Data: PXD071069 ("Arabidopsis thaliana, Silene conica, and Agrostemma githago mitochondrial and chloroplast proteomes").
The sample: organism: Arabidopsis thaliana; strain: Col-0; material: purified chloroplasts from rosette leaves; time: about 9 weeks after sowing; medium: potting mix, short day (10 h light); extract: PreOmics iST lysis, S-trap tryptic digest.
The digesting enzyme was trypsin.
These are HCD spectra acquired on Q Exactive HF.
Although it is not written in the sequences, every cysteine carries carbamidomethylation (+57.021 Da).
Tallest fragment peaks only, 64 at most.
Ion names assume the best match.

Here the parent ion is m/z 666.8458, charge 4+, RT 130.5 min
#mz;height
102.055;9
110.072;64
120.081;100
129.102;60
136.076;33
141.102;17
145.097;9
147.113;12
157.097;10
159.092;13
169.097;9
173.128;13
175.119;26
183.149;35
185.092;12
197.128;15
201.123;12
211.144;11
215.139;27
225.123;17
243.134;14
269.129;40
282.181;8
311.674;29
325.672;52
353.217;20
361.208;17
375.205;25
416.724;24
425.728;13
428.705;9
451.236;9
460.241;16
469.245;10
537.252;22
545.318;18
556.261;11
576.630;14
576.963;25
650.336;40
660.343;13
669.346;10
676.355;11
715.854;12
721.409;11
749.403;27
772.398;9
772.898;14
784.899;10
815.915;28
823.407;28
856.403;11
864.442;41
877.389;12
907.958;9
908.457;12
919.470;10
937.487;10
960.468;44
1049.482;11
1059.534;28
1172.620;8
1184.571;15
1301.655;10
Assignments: 175.119 y1+, 545.318 y4+, 660.343 y5+, 823.407 y6+, 960.468 y7+, 1059.534 y8+, 1172.620 y9+, 1301.655 y10+, 715.854 y11++, 772.398 y12++, 815.915 y13++, 864.442 y14++, 576.630 y14+++, 907.958 y15++, 537.252 b4+, 269.129 b4++, 650.336 b5+, 325.672 b5++, 749.403 b6+, 375.205 b6++, 425.728 b7++, 937.487 b8+, 469.245 b8++, 416.724 b7-H2O++, 919.470 b8-H2O+, 460.241 b8-H2O++, 721.409 a6+, 157.097 int. SP-CO, 173.128 int. VT-CO, 185.092 int. SP, 201.123 int. VT, 215.139 int. EL-CO, 225.123 int. EL-H2O, 243.134 int. EL, 556.261 int. PSLEE, 669.346 int. PSLEEI, 102.055 immonium E, 110.072 immonium H, 136.076 immonium Y, 159.092 immonium W, 576.963 y14+++ isotope, 772.898 y12++ isotope, 908.457 y15++ isotope
Putative peptide: HRNELVTSPSLEEIVHYDLWAR
Reliability: 99%
Formula: C119H182N34O36
Precursor error: +3.2 ppm
Backbone bonds with an ion: 16 of 21
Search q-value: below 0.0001
Measured neutral mass: 2663.354 Da
Residues whose order the peaks leave open: H1-E4, L19-A21